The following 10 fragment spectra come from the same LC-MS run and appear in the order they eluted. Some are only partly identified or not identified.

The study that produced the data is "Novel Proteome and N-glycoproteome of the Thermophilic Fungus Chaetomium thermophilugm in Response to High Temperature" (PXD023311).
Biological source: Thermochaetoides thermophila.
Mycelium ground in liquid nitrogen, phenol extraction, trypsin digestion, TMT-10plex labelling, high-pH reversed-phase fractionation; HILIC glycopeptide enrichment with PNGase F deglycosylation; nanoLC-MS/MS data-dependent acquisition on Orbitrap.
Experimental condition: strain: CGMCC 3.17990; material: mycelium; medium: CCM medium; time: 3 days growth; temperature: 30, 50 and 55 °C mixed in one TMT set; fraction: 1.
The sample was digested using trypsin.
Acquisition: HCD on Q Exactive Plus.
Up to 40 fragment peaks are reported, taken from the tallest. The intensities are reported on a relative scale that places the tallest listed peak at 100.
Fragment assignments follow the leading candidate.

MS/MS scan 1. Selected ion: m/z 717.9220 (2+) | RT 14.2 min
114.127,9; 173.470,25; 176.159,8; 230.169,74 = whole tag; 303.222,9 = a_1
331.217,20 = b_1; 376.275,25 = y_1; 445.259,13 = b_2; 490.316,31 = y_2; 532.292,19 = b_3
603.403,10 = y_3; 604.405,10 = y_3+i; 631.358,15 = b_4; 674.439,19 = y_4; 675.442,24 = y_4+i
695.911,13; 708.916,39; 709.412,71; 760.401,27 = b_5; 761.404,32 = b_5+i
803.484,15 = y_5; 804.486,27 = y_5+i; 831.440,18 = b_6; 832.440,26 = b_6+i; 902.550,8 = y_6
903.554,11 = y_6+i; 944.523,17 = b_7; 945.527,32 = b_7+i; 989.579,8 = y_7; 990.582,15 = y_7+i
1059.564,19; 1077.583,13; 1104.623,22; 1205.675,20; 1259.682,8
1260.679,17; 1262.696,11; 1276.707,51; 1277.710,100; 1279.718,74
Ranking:
1. (tmt)-TNSVEAINK(tmt) with an M+1 precursor (prob. 0.99)
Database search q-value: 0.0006
Measured neutral mass: 1433.829 Da (M+1 peak)

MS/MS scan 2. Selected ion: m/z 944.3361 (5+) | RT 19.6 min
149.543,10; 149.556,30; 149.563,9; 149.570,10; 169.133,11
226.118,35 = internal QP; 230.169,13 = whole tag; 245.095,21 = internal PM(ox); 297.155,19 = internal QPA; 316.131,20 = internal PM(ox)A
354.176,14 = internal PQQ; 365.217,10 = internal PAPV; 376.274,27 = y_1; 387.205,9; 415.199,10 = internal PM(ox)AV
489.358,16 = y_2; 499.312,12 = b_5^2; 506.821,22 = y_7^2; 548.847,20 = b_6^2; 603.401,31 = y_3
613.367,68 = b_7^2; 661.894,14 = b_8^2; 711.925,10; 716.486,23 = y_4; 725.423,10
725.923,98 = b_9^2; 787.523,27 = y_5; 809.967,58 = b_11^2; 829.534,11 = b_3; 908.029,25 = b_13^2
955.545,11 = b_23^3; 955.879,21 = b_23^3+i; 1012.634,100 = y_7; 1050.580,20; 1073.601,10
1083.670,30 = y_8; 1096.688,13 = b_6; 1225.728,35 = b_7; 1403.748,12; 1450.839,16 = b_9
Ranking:
1. (tmt)-NK(tmt)QPAVEPQPAPVPVAPAVHHQIPQQPM(ox)AVAPQALNLK(tmt) with an M+3 precursor (prob. 0.70)
2. (tmt)-NK(tmt)QPAVEPQPAPVPVAPAVHHQ(deam)IPQQPM(ox)AVAPQALNLK(tmt) with an M+2 precursor (prob. 0.05)
The 1 Da shift has two readings: isotope or deamidation.
Measured neutral mass: 4716.644 Da (M+3 peak)

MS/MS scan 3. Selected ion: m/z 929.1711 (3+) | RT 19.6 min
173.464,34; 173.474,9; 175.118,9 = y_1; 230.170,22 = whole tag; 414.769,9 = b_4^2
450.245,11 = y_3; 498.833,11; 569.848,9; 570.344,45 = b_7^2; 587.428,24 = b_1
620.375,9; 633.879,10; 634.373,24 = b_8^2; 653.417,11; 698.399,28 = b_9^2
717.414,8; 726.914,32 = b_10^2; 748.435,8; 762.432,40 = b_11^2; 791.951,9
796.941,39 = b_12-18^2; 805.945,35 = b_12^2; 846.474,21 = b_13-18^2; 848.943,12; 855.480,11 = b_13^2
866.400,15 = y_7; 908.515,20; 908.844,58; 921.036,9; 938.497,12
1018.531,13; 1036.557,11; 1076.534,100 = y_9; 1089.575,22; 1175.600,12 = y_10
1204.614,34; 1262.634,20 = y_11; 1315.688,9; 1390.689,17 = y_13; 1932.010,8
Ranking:
1. (tmt)-K(tmt)PSGPVN(deam)QQGASVPLTAEDFQR (prob. 0.75)
2. (tmt)-K(tmt)PSGPVNQ(deam)QGASVPLTAEDFQR (prob. 0.05)
The fragments leave the site open.
Measured neutral mass: 2784.491 Da

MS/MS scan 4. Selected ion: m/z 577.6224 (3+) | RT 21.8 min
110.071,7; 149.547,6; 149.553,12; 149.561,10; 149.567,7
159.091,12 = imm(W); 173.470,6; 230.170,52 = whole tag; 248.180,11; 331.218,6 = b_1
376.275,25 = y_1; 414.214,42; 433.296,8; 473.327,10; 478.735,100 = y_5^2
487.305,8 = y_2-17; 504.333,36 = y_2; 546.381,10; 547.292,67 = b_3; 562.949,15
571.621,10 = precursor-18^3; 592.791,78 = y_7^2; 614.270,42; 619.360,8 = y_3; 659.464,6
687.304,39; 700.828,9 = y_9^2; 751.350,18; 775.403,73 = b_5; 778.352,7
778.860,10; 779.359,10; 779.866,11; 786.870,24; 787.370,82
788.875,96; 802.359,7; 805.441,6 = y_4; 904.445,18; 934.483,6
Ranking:
1. (tmt)-TTDIDEWDQK(tmt) plus a sodium ion in place of a proton (+21.982 Da), site not determined (prob. 0.90)
Measured neutral mass: 1729.845 Da

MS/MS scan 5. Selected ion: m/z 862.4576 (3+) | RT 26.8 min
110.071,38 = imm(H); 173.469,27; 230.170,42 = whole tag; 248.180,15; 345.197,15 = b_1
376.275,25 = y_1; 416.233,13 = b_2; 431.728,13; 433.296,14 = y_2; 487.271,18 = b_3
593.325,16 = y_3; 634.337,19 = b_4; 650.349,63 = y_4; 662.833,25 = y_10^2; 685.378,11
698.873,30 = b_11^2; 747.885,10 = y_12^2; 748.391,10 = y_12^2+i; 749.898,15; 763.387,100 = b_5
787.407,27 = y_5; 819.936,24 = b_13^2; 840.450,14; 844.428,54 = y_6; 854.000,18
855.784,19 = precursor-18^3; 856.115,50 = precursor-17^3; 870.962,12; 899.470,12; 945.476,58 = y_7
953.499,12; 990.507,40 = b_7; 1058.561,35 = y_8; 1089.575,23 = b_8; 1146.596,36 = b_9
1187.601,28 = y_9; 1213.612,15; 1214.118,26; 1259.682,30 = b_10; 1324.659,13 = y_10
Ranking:
1. (tmt)-DAAFEVQVGLHELTGHGC(cam)GK(tmt) with an M+2 precursor (prob. 0.90)
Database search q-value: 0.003
Measured neutral mass: 2584.351 Da (M+2 peak)

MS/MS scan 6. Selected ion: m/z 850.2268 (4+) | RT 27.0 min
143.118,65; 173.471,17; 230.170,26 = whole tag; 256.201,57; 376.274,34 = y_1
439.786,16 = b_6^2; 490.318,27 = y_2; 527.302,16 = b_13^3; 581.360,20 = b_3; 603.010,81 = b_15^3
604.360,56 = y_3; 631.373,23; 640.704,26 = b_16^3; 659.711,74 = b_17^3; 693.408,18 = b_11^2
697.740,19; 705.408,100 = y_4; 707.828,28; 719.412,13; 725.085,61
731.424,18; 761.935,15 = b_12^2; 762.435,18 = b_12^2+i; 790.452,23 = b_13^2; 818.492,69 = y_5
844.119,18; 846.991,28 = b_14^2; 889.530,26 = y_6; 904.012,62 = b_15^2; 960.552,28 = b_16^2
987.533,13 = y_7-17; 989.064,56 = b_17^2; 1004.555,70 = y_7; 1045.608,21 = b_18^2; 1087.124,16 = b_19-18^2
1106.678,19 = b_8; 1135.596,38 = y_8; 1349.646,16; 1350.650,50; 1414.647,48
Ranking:
1. (tmt)-TIHILAIDHAAHGLNIGLTAMN(deam)ALTNNK(tmt) with an M+1 precursor (prob. 0.90)
Measured neutral mass: 3396.878 Da (M+1 peak)

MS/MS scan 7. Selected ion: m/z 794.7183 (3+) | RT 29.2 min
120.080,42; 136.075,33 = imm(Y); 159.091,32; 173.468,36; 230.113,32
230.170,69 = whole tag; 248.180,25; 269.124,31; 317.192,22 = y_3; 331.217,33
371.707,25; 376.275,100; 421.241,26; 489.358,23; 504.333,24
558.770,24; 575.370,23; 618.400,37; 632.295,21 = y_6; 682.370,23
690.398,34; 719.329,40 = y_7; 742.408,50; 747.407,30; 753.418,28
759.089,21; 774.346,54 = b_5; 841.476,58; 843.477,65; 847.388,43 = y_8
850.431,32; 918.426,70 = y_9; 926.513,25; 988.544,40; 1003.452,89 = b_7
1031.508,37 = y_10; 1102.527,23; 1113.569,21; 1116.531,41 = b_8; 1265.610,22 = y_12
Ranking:
1. (tmt)-DQN(deam)GETQIYAIAQSAEDAAR with an M+1 precursor (prob. 0.85)
Measured neutral mass: 2381.133 Da (M+1 peak)

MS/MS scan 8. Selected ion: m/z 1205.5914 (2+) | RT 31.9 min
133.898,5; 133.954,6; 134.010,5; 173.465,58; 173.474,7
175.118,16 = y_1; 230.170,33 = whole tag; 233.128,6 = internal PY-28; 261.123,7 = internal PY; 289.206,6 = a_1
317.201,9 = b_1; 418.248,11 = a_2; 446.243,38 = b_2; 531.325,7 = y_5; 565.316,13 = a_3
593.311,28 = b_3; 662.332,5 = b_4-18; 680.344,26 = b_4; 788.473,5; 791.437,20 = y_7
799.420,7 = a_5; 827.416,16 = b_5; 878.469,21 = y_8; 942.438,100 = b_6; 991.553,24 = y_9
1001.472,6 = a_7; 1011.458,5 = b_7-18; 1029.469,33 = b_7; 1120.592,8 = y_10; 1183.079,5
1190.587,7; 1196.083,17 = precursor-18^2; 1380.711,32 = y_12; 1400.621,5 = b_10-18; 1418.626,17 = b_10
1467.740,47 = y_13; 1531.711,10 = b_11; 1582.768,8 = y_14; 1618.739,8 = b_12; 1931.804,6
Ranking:
1. (tmt)-SEFSFDSPYEISPYATLAR with an M+1 precursor (prob. 0.99)
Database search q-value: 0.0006
Measured neutral mass: 2409.168 Da (M+1 peak)

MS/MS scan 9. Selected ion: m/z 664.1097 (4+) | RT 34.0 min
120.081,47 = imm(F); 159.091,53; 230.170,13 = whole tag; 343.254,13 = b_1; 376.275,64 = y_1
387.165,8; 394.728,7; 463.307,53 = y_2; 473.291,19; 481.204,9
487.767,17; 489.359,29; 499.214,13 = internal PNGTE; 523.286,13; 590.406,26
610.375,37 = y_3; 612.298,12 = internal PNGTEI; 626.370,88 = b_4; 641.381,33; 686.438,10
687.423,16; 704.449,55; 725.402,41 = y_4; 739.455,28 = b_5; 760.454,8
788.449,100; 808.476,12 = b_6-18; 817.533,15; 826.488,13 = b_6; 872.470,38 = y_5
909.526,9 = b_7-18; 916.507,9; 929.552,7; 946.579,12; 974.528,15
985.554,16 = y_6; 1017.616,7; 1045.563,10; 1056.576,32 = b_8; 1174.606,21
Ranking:
1. (tmt)-LPADISTEPNGTEILFDFSK(tmt) with an M+1 precursor (prob. 0.95)
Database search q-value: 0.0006
Measured neutral mass: 2652.410 Da (M+1 peak)

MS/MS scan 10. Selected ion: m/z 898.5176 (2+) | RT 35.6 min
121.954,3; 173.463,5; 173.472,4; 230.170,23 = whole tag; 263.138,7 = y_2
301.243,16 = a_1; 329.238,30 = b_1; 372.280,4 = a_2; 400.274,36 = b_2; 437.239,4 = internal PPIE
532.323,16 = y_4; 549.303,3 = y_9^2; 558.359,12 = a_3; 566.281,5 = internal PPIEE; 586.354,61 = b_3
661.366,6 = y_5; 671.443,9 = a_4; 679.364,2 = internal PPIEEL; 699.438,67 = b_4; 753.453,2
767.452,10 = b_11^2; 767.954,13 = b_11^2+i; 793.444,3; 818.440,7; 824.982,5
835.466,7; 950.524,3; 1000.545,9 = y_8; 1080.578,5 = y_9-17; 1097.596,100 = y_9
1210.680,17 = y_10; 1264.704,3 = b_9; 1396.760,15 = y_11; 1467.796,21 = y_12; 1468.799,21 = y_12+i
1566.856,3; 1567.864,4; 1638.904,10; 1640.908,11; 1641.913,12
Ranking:
1. (tmt)-VAWLPPIEELRPF (prob. 0.99)
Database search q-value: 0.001
Measured neutral mass: 1795.021 Da
Specificity: one end was not made by the enzyme